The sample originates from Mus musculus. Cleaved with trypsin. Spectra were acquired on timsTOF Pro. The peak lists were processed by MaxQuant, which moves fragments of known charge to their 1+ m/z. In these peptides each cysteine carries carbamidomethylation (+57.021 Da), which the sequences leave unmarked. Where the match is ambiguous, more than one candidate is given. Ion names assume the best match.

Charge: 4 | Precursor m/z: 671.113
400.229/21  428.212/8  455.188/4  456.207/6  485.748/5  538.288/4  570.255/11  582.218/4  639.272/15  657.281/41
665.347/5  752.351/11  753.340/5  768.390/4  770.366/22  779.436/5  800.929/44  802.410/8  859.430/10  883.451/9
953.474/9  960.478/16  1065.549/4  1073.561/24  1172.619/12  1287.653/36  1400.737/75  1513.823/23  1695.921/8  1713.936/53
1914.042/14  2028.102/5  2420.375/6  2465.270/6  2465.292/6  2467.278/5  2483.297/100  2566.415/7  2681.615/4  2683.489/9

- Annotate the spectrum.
  2483.297 = y23 | 1400.737 = y12 | 1713.936 = y15 | 800.929 = y14^2 | 1287.653 = y11 | 1073.561 = y9 | 1513.823 = y13 | 400.229 = y3 | 960.478 = y8 | 1914.042 = y17 | 1172.619 = y10 | 570.255 = int. PGDSVN | 859.430 = y7 | 1695.921 = y15-18 | 802.410 = y6 | 456.207 = int. PGDSV | 2465.292 = y23-18 | 665.347 = y5 | 2028.102 = y18 | 768.390 = b8

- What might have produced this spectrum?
  VVPGDSVNSLLSILDVITGHQHPQR (99%)

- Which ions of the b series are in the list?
  b8.

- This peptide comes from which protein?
  Patatin-like phospholipase domain-containing protein 6 (Pnpla6, Q3TRM4), residues 241 to 265.

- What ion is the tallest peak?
  Peak m/z 2483.297 -> y23: the last 23 residues (PGDSVNSLLSILDVITGHQHPQR), charge 1+.

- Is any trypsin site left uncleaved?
  No missed sites.